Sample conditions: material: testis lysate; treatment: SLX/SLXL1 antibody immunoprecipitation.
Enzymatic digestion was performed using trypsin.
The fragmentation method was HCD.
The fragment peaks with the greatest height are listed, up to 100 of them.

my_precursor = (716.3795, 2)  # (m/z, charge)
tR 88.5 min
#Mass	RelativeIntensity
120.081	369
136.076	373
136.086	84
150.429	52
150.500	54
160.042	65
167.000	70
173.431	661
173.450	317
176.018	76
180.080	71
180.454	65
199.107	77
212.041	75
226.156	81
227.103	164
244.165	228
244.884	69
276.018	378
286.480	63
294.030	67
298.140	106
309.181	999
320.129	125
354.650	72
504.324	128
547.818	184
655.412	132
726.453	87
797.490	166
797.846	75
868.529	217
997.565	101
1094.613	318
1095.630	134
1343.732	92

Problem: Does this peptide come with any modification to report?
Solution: Nope.

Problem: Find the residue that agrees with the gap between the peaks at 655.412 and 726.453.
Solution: The step is 71.041; alanine (A) has residue mass 71.037 and matches it.

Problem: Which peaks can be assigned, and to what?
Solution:
244.165: y2
655.412: y7
726.453: y8
797.490: y9
868.529: y10
997.565: y11
1094.613: y12
547.818: y12(2+)
226.156: y2-H2O
320.129: b3-H2O
298.140: internal-PEA
136.076: imm Y

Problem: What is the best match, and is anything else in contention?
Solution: SSYPEAAAGIGALPK, secure

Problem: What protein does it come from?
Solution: Uncharacterized protein CXorf49 homolog (Q9D454), residues 287 to 301.

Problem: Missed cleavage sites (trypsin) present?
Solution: No missed sites.